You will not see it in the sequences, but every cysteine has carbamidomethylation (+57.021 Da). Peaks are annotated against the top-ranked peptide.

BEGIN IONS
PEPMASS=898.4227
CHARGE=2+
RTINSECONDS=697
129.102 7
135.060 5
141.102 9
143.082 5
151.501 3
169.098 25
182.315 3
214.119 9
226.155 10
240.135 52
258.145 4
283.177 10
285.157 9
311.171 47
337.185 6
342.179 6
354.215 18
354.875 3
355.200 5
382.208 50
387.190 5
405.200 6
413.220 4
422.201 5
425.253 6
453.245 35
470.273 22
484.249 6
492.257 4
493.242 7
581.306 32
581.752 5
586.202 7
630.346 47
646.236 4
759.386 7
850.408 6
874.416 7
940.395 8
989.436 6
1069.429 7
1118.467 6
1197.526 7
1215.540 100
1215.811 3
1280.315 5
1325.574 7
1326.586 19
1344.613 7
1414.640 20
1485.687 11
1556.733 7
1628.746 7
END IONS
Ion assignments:
1215.54: y10
240.14: b3
382.21: b5
630.35: y5
311.17: b4
453.25: b6
581.31: b7
169.10: b2
1414.64: y12
1326.59: y11-NH3
354.22: a5
1485.69: y13
283.18: a4
226.16: internal-PK
285.16: internal-AAAA
214.12: internal-AAA
141.10: a2
129.10: y1-H2O
874.42: y7
1197.53: y10-H2O
1325.57: y11-H2O
586.20: internal-PEDDE
759.39: y6
337.19: internal-EPK-H2O
405.20: y3
989.44: y8
425.25: a6
342.18: internal-AAAQ
143.08: internal-AA
387.19: y3-H2O
355.20: internal-EPK
258.15: y2-H2O
ID: PAAAAAQPEDDEPKEEK, very strong, 99%
Modifications: none | Elemental formula: C75H118N20O31 | Calculated mass: 1794.8272 Da | Share of listed intensity explained: 82% | Bonds covered: 11 of 16 | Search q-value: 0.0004 | Stretches of unproven order: P1-A2, P8-E9, P13-K14, E15-K17

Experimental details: Digestion was done with trypsin. Tandem mass spectra were obtained by HCD.